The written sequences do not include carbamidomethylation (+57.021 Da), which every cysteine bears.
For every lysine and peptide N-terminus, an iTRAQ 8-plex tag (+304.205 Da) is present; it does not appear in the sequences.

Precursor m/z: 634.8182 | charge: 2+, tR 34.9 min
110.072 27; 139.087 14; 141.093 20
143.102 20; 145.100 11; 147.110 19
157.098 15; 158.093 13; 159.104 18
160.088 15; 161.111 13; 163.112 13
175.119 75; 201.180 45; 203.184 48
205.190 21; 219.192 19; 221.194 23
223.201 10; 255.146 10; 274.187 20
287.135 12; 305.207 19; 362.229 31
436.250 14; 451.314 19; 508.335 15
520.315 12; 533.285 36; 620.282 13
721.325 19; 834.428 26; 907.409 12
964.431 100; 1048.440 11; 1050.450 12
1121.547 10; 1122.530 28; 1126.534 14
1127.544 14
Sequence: GWTANMER, probability 99%
Formula: C47[13C]7H85N16[15N]O16S | Theoretical neutral mass: 1267.6286 Da | Intensity explained: 24% | Cleavages seen: 5 of 7 | Cleavage: one end was not made by the enzyme | Order not shown by the fragments: A4-N5, M6-E7
Assigned peaks: 158.093 y1-NH3, 175.119 y1, 287.135 y2-NH3, 362.229 b1, 520.315 a2, 620.282 y5, 721.325 y6, 834.428 b5, 907.409 y7

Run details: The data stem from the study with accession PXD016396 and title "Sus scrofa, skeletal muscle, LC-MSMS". Taxon: Sus scrofa domesticus. Conditions of this sample: run type: fraction series; strain: Duroc x Landrace x Large White crossbred; material: longissimus dorsi skeletal muscle; multiplexed diets: control (1.31% lysine), lysine deficiency (0.83% lysine), lysine rescue, pooled reference; fraction: 14. Peptides were generated by digestion with trypsin. Spectra were acquired by HCD fragmentation; the instrument was Orbitrap Fusion.